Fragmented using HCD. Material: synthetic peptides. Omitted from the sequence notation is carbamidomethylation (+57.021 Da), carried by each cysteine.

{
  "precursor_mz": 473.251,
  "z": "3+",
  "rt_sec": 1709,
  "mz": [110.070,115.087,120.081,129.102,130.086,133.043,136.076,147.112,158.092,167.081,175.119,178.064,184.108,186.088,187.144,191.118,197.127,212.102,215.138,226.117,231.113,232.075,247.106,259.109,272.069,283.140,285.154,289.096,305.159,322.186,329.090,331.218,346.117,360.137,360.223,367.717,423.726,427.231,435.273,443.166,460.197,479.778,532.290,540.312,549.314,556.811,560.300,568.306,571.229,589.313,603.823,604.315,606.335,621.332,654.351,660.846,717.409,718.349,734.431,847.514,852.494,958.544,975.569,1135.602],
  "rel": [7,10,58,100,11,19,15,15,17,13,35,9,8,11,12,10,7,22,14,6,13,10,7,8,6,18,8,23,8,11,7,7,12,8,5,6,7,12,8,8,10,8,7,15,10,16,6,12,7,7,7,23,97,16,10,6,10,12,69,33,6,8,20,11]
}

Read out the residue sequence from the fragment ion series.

With a charge of 3+, the precursor at m/z 473.251 amounts to 1416.731 Da as a neutral molecule.

The y ladder begins at 19.018 (water plus a proton) and is read from the C-terminus:
y1 175.119: +156.101 = R
y2 322.186: +147.067 = F
y3 435.273: +113.087 = L/I
y4 549.314: +114.041 = N
y5 606.335: +57.021 = G
y6 734.431: +128.096 = K
y7 847.514: +113.083 = L/I
y8 975.569: +128.055 = Q
y9 1135.602: +160.033 = C(+57.02)
The whole peptide (MH+) lies 282.14 above the last y ion, matching residues not identified by this step

Take a proton (1.007) as the start and read the b series from the N-terminus:
b2 212.102: +211.095 = a gap that may be N + P (this step gives no order)
b3 283.140: +71.038 = A
b4 443.166: +160.026 = C(+57.02)
b5 571.229: +128.063 = Q

These steps get as far as <211.095>ACQLKGNLFR, leaving the gaps open. Any L could be I.

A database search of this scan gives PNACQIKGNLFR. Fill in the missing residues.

211.095: PN, 211.096 by calculation
Peptide mass: 1416.730 Da (calculated).

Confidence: 0.99
Matched peaks: 120.081 = imm. F | 133.043 = imm. C(cam) | 158.092 = y1-17 | 175.119 = y1 | 184.108 = a2 | 186.088 = internal NA | 212.102 = b2 | 232.075 = internal AC | 283.140 = b3 | 285.154 = internal GNL | 289.096 = internal CQ | 305.159 = y2-17 | 322.186 = y2 | 346.117 = internal NAC | 367.717 = y6^2 | 435.273 = y3 | 443.166 = b4 | 479.778 = y8-17^2 | 532.290 = y4-17 | 549.314 = y4 | 568.306 = y9^2 | 571.229 = b5 | 589.313 = y5-17 | 603.823 = y10^2 | 606.335 = y5 | 660.846 = y11^2 | 717.409 = y6-17 | 734.431 = y6 | 847.514 = y7 | 958.544 = y8-17 | 975.569 = y8 | 1135.602 = y9